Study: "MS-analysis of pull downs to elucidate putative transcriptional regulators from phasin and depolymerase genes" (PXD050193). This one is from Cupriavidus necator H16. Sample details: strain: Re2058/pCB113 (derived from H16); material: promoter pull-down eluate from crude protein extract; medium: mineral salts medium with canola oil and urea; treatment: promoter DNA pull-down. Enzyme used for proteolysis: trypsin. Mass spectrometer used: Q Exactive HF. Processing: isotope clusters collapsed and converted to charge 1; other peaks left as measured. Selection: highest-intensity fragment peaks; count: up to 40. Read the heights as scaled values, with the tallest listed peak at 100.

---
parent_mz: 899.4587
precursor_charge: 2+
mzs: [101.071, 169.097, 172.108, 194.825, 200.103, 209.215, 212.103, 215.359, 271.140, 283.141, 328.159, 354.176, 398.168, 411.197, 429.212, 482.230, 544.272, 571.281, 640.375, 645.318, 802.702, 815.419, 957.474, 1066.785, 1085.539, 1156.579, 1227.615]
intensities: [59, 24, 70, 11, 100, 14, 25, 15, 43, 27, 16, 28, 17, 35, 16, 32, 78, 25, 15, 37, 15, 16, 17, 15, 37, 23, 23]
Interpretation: [Carbamidomethyl]-AAAGTAAAAGAAAAVTPNGEK
Estimated probability: 75%
Competing matches: -
Observed mass: 1796.903 Da
Peak assignments: b_2+ 200.103, y_5+ 544.272, a_2+ 172.108, a_1+ 101.071, b_3+ 271.140, y_12+ 1085.539, y_6+ 645.318, b_5-H2O+ 411.197, b_6-H2O+ 482.230, int. PN 212.103, b_7+ 571.281, y_14+ 1227.615, y_13+ 1156.579, int. PNGE 398.168, b_4+ 328.159, b_5+ 429.212, y_8+ 815.419